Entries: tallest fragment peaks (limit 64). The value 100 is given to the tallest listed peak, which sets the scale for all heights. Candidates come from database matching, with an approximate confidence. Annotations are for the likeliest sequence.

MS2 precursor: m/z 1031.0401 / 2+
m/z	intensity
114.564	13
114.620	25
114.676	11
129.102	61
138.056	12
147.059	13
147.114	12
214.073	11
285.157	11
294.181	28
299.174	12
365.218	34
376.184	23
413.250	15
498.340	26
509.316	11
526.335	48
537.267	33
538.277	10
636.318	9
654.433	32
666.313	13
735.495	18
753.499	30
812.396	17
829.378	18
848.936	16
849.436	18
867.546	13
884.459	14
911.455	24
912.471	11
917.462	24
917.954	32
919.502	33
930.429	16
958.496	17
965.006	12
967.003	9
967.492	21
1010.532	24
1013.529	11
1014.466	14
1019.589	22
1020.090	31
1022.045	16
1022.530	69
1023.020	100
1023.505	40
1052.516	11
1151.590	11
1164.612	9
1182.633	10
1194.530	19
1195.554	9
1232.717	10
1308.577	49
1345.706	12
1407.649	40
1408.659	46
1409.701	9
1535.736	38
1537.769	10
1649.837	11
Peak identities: 129.102 [y1-H2O] | 147.114 [y1] | 285.157 [internal-VNA] | 294.181 [y2] | 299.174 [internal-NAL] | 365.218 [y3] | 413.250 [b4] | 498.340 [a5] | 509.316 [b5-NH3] | 526.335 [b5] | 537.267 [y5] | 654.433 [b6] | 666.313 [y6] | 735.495 [b7-H2O] | 753.499 [b7] | 829.378 [y7] | 848.936 [b15^2] | 849.436 [b15^2 M+1] | 867.546 [b8] | 884.459 [b16^2] | 917.462 [y16^2] | 930.429 [y8] | 958.496 [y17-NH3^2] | 967.003 [y17^2] | 1014.466 [y9-NH3] | 1022.045 [precursor-H2O^2] | 1022.530 [precursor-NH3^2] | 1194.530 [y10] | 1232.717 [b11] | 1308.577 [y11] | 1407.649 [y12] | 1408.659 [y12 M+1] | 1535.736 [y13]
Likeliest peptide: KVNALKVNYTTYEGDAFK (near certain)
Calculated monoisotopic mass: 2060.0579 Da
Precursor mass error: +3.8 ppm
Explained intensity: 58%
Backbone bonds with an ion: 14 of 17
Protein: Biopolymer transport protein ExbD/TolR (Celly_1829, F0RC18)
Residues: 140-157
Protein's organism: Cellulophaga lytica
Precursor neutral mass: 2060.066 Da
Order taken from the database: N3-A4, Y9-T10, G14-D15

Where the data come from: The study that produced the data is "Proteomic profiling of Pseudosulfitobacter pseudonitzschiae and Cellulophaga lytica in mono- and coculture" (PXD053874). The study's record names Cellulophaga lytica and Pseudosulfitobacter pseudonitzschiae. Sample conditions: material: cells from agar colonies; medium: RMAR agar (1.2% agar). Protease: trypsin. Measured on Orbitrap Exploris 480 (HCD).